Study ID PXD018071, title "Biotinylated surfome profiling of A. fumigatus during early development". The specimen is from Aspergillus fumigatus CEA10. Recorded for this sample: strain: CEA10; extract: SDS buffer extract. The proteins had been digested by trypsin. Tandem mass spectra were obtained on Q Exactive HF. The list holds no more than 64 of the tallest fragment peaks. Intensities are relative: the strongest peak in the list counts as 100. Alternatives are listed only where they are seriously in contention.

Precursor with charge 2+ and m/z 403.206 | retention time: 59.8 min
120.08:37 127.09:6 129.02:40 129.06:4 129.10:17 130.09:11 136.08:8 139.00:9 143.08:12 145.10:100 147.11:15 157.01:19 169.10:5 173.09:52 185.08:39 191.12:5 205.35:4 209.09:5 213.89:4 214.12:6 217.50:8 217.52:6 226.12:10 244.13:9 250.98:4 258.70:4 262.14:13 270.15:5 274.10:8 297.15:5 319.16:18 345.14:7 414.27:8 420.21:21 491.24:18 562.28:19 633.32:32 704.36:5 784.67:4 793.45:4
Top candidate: TAAAATGDK
Conf.: very strong
Modifications: none
Calculated mass: 804.3977 Da
Source protein: Histone H2B (htb1, Q4WWC5)
Location: 32-40
Organism: Aspergillus fumigatus
Peak identities: a2 = 145.10 | b2 = 173.09 | y7 = 633.32 | y4 = 420.21 | y6 = 562.28 | y5 = 491.24 | y3 = 319.16 | y1-H2O = 129.10 | y1 = 147.11 | y2 = 262.14 | AA internal = 143.08 | y1-NH3 = 130.09 | b3-H2O = 226.12 | b3 = 244.13 | TGD internal = 274.10 | ATGD internal = 345.14 | AAA internal = 214.12 | y8 = 704.36 | b4-H2O = 297.15